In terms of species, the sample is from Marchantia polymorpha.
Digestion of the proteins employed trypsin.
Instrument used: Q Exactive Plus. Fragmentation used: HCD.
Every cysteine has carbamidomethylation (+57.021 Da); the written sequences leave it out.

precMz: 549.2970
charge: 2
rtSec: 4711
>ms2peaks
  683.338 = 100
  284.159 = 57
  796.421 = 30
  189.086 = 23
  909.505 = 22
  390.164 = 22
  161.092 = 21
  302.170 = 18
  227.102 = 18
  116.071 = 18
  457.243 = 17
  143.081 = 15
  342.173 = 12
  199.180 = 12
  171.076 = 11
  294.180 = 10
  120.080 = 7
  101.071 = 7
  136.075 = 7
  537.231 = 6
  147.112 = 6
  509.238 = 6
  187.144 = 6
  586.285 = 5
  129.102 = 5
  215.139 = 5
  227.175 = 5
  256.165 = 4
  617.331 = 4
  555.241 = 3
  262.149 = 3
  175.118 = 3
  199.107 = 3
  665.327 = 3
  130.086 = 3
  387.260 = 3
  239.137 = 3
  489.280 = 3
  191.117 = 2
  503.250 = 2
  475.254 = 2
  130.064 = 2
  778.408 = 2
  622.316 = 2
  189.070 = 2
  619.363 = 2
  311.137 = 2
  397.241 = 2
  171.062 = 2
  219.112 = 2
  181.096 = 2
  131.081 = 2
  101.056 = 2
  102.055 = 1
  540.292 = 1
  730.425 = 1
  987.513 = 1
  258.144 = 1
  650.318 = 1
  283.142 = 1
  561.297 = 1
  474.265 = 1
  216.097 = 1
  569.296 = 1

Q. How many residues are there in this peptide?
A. Residue count: 9.

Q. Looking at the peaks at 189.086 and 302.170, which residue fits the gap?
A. Delta = 113.084; match: leucine or isoleucine (L/I) (residue mass 113.084).

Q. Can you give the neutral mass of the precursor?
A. First m/z − 1.00728, then × 2: 1096.579 Da.

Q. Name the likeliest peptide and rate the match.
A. {"STLLPEYFK": "99%"}

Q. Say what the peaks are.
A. y5 (683.338), b3-18 (284.159), y6 (796.421), b2 (189.086), y7 (909.505), int(PEY) (390.164), a2 (161.092), b3 (302.170), int(PE) (227.102), y3 (457.243), y5^2+ (342.173), int(LL-28) (199.180), b2-18 (171.076), y2 (294.180), Imm-F (120.080), Imm-Y (136.075), int(PEYF) (537.231), y1 (147.112), int(TL-28) (187.144), y4 (586.285), y1-18 (129.102), int(TL) (215.139), int(LL) (227.175), int(PE-28) (199.107), y5-18 (665.327), y1-17 (130.086), int(LPEY) (503.250), y6-18 (778.408), int(YF) (311.137), b4-18 (397.241), Imm-E (102.055), precursor-18^2+ (540.292), int(YF-28) (283.142)

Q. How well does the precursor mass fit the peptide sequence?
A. theoretical_mz=549.2975; error=-0.9 ppm.

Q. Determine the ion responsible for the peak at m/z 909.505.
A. The ion y7 accounts for m/z 909.505: the last 7 residues (LLPEYFK), charge 1+.

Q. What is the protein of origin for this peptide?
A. NADH:ubiquinone oxidoreductase intermediate-associated protein 30 domain-containing protein (AXG93_3658s1030, A0A176VM39), residues 182 to 190.